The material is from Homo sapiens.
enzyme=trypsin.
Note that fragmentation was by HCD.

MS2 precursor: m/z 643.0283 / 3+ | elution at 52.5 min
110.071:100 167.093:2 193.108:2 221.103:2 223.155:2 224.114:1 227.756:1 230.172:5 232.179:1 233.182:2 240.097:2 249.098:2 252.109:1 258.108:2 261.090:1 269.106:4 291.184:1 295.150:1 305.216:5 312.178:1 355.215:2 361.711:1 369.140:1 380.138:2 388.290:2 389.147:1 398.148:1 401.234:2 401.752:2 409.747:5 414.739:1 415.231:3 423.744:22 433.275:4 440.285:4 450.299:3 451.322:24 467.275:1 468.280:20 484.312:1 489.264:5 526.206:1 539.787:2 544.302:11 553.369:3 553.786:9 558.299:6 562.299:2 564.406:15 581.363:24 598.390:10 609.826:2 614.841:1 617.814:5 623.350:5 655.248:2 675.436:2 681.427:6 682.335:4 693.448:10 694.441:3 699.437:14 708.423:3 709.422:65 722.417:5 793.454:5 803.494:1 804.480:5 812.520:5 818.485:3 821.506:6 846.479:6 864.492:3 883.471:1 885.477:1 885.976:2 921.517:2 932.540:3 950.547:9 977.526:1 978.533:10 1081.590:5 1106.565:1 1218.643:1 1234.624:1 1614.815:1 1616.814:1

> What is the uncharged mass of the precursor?
Neutral mass: 1926.063 Da; formula: (m/z − 1.00728) × 3.

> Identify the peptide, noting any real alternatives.
[+304.2071]-YIQHMEQELK[+304.2071]
Confidence: very strong, 99%

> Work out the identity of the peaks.
110.071,H immonium
240.097,int. EQ-H2O
258.108,int. EQ
261.090,int. ME
269.106,int. HM
305.216,cleaved tag
380.138,int. HME-H2O
389.147,int. MEQ
398.148,int. HME
414.739,b4-H2O^2
415.231,b4-NH3^2
423.744,b4^2
440.285,a1
451.322,y1
468.280,b1
489.264,b5^2
526.206,int. QHME
553.369,a2
553.786,b6^2
564.406,y2
581.363,b2
609.826,y7^2
617.814,b7^2
675.436,y3-H2O
681.427,a3
682.335,b8^2
693.448,y3
709.422,b3
803.494,y4-H2O
804.480,y4-NH3
818.485,a4
821.506,y4
846.479,b4
932.540,y5-H2O
950.547,y5
977.526,b5
1081.590,y6
1106.565,b6
1218.643,y7
1234.624,b7

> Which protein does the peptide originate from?
E3 ubiquitin-protein ligase RNF25 (RNF25, Q96BH1), residues 165 to 174.

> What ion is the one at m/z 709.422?
m/z: 709.422 | Ion: b3 | Description: the first 3 residues (YIQ), charge 1+